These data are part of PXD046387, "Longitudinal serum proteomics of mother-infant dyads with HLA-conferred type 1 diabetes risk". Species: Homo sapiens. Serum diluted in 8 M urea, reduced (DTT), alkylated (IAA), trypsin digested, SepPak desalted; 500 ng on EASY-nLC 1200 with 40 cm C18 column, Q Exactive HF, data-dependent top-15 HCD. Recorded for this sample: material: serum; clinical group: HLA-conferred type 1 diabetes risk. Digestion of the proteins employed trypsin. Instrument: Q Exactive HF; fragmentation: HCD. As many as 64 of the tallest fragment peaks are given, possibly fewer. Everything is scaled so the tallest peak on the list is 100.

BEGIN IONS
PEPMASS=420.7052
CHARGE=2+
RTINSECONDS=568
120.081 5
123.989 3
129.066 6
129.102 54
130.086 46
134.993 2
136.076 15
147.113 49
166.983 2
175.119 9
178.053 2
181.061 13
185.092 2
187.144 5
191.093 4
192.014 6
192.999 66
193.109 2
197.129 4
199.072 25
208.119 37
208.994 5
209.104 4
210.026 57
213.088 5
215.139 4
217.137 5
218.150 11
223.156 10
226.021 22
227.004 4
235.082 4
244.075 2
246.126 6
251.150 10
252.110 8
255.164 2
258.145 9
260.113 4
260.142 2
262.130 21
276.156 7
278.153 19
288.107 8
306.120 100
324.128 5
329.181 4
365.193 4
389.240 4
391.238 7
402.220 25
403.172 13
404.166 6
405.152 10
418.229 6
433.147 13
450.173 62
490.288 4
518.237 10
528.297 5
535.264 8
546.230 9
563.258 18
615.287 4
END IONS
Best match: TN(-nh3)NHIMK, 65%; or TNN(-nh3)HIMK, 10%
What each peak is under the best match:
ion	m/z
y_1-18	129.102
y_1-17	130.086
y_1	147.113
b_2-18	181.061
b_2	199.072
y_2-18	260.142
y_2	278.153
int. NHI	365.193
y_3	391.238
b_4-17	433.147
b_4	450.173
y_4	528.297
a_5	535.264
b_5-17	546.230
b_5	563.258